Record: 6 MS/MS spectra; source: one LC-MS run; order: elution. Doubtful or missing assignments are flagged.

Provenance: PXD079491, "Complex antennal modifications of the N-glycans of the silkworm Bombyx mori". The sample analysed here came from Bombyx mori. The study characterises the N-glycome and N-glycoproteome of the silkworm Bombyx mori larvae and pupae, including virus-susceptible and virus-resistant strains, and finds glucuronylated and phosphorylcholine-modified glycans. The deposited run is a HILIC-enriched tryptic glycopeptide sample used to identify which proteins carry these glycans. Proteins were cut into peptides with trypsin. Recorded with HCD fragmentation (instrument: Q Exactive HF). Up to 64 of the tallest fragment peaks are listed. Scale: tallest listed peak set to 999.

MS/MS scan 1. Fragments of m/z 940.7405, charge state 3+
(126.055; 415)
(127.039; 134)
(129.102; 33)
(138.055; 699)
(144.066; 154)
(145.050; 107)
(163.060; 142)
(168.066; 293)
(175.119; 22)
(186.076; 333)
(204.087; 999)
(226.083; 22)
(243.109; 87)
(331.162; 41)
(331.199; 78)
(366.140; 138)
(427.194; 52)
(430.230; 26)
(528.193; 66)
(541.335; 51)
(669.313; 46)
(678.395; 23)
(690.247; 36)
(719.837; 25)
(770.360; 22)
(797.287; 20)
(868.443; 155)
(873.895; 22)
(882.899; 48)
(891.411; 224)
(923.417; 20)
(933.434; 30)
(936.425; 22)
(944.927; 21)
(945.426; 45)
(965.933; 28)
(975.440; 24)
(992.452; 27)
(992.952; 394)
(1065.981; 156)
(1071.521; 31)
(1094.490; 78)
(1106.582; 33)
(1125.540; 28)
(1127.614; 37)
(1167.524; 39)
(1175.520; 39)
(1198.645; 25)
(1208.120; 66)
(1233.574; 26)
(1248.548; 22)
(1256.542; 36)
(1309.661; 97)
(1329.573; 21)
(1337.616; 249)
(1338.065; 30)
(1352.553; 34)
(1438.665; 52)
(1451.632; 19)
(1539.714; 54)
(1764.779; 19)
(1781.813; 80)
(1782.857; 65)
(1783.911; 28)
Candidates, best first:
- N[Glycan:HexNAc2Hex3Fuc1]QTTPDC[Carbamidomethyl]SAEHPLPSK | strong
Formula: C113H182N24O57S
Calculated mass: 2819.1801 Da
Error: +6.9 ppm
Protein: EGF-like domain-containing protein (A0A8R2R9B0)
Residues: 43-58
Annotated peaks: 129.10 -> y1-H2O | 138.06 -> ox HexNAc fragment | 144.07 -> ox HexNAc fragment | 168.07 -> ox HexNAc-2H2O | 186.08 -> ox HexNAc-H2O | 204.09 -> ox HexNAc | 226.08 -> b2-NH3 | 243.11 -> b2 | 331.16 -> internal-QTT | 331.20 -> y3 | 366.14 -> ox HexHexNAc | 427.19 -> b4-H2O | 528.19 -> ox Hex2HexNAc | 541.34 -> y5 | 669.31 -> y12++ | 678.40 -> y6 | 719.84 -> y13++ | 770.36 -> y14++ | 891.41 -> Y0++ | 992.95 -> Y1++ | 1065.98 -> Y1+Fuc++ | 1094.49 -> Y2++ | 1125.54 -> y10 | 1167.52 -> Y2+Fuc++ | 1175.52 -> Y3++ | 1256.54 -> Y4++ | 1337.62 -> y12 | 1438.67 -> y13 | 1451.63 -> b13 | 1539.71 -> y14 | 1781.81 -> Y0

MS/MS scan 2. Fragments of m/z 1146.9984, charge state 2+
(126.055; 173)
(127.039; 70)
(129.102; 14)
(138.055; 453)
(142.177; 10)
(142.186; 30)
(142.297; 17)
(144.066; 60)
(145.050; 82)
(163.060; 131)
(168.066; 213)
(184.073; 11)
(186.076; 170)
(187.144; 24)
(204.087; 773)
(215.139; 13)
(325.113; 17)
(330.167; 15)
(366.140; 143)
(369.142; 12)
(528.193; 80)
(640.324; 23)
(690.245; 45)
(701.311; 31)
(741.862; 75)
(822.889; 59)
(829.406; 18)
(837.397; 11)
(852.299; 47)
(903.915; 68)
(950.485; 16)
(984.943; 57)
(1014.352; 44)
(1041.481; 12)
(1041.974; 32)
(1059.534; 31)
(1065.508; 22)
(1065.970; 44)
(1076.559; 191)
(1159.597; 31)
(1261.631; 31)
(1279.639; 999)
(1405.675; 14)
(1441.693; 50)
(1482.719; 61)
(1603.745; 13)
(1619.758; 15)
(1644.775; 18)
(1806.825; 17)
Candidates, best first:
- TLDLSNN[Glycan:HexNAc2Hex5]ATK | strong
Formula: C90H153N15O53
Calculated mass: 2291.9738 Da
Error: +3.7 ppm
Annotated peaks: 129.10 -> y1-H2O | 138.06 -> ox HexNAc fragment | 144.07 -> ox HexNAc fragment | 168.07 -> ox HexNAc-2H2O | 186.08 -> ox HexNAc-H2O | 187.14 -> a2 | 204.09 -> ox HexNAc | 215.14 -> b2 | 330.17 -> b3 | 366.14 -> ox HexHexNAc | 528.19 -> ox Hex2HexNAc | 640.32 -> Y1++ | 741.86 -> Y2++ | 822.89 -> Y3++ | 829.41 -> b8 | 903.92 -> Y4++ | 984.94 -> Y5++ | 1076.56 -> Y0 | 1279.64 -> Y1 | 1482.72 -> Y2 | 1644.78 -> Y3 | 1806.83 -> Y4

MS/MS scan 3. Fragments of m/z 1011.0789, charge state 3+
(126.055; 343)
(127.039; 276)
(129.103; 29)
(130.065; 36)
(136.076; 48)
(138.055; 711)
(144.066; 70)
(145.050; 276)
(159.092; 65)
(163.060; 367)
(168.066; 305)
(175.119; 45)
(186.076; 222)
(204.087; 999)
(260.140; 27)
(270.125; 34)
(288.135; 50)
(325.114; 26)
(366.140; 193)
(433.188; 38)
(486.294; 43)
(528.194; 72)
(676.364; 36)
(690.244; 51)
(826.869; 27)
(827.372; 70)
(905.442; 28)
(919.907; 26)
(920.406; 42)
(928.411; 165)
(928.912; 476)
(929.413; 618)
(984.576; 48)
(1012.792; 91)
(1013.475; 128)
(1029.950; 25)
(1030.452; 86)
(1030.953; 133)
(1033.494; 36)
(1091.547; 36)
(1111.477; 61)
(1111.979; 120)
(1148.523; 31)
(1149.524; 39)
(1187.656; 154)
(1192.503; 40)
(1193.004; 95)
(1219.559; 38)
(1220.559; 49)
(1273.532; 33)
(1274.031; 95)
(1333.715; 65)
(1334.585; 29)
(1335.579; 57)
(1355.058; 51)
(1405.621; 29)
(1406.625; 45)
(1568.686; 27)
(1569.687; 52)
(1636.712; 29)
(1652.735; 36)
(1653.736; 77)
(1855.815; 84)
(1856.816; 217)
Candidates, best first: no peptide assigned

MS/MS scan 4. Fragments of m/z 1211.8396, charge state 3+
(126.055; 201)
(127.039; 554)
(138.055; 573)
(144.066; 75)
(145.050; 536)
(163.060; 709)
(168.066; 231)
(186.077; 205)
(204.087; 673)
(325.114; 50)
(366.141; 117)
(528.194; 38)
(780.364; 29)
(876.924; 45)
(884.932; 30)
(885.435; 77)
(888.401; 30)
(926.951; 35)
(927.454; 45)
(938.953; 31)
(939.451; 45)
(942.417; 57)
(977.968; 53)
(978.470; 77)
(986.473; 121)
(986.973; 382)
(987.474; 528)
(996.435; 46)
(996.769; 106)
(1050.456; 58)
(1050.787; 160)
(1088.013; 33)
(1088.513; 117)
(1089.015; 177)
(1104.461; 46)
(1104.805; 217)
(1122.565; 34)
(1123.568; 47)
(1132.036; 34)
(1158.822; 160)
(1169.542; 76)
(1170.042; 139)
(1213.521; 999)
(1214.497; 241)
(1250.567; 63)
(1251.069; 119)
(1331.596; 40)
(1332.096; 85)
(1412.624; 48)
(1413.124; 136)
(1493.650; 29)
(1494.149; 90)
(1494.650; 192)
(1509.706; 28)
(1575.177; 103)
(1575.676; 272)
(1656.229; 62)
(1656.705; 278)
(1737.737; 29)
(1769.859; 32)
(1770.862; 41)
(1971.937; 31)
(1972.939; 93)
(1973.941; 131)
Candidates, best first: no peptide assigned

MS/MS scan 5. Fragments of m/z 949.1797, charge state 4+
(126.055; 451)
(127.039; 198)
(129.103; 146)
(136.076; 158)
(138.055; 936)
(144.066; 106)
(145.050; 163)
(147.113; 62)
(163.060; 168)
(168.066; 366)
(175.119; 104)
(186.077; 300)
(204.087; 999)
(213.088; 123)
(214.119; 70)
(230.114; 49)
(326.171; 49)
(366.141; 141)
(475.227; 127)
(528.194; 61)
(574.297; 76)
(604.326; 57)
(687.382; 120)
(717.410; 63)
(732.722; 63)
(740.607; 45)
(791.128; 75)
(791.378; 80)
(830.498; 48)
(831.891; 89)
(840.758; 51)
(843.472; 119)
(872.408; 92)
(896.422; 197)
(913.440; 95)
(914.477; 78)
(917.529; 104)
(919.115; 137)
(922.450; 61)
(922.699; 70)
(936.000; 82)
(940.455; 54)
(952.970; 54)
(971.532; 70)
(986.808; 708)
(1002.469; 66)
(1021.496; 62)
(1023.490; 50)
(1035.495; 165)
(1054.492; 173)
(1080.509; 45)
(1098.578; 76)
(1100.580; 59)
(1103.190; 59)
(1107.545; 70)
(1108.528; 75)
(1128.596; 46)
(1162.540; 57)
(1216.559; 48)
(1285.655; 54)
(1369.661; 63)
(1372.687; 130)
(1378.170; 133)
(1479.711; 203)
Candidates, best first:
- VNVN[Glycan:HexNAc2Hex3Fuc1]DTAHYQGGTTDQHSLIIMNAR | strong
Formula: C155H249N39O69S
Calculated mass: 3792.6895 Da
Error: +0.1 ppm
Protein: Hemolin (A0A8R2R828)
Residues: 230-254
Annotated peaks: 136.08 -> imm(Y) | 138.06 -> ox HexNAc fragment | 144.07 -> ox HexNAc fragment | 168.07 -> ox HexNAc-2H2O | 175.12 -> y1 | 186.08 -> ox HexNAc-H2O | 204.09 -> ox HexNAc | 214.12 -> b2 | 366.14 -> ox HexHexNAc | 528.19 -> ox Hex2HexNAc | 604.33 -> y5 | 717.41 -> y6 | 791.13 -> Y2++++ | 791.38 -> Y2++++ M+1 | 830.50 -> y7 | 917.53 -> y8 | 919.12 -> Y0+++ | 952.97 -> y17++ | 986.81 -> Y1+++ | 1021.50 -> y18++ | 1035.50 -> Y1+Fuc+++ | 1054.49 -> Y2+++ | 1103.19 -> Y2+Fuc+++ | 1107.55 -> y20++ | 1108.53 -> Y3+++ | 1162.54 -> Y4+++ | 1216.56 -> Y5+++ | 1378.17 -> Y0++ | 1479.71 -> Y1++

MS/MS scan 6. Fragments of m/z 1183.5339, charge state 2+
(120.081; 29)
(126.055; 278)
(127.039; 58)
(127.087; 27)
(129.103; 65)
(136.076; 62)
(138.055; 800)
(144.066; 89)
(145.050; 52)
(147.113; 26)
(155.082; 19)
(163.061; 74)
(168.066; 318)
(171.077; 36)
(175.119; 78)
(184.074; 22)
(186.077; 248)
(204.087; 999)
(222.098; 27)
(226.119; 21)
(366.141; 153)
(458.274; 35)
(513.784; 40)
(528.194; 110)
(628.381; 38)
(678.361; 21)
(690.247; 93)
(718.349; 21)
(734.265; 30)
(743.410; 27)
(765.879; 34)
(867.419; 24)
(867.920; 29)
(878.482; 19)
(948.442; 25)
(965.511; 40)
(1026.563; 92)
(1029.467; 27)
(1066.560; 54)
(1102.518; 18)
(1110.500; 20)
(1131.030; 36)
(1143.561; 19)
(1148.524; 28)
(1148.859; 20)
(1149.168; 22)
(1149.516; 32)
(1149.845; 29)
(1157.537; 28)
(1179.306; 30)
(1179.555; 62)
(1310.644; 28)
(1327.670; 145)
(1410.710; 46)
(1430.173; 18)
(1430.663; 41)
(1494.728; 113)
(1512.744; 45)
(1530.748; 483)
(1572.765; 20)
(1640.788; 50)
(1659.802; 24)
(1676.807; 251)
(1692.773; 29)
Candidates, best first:
- NFTSSIQFVER with an N-glycan of about 1038 Da, composition not settled | strong
Annotated peaks: 120.08 -> imm(F) | 138.06 -> ox HexNAc fragment | 144.07 -> ox HexNAc fragment | 168.07 -> ox HexNAc-2H2O | 175.12 -> y1 | 186.08 -> ox HexNAc-H2O | 204.09 -> ox HexNAc | 366.14 -> ox HexHexNAc | 528.19 -> ox Hex2HexNAc | 678.36 -> y5 | 765.88 -> Y1++ | 867.42 -> Y2++ | 867.92 -> Y2++ M+1 | 878.48 -> y7 | 948.44 -> Y3++ | 965.51 -> y8 | 1029.47 -> Y4++ | 1066.56 -> y9 | 1110.50 -> Y5++ | 1327.67 -> Y0 | 1530.75 -> Y1 | 1676.81 -> Y1+Fuc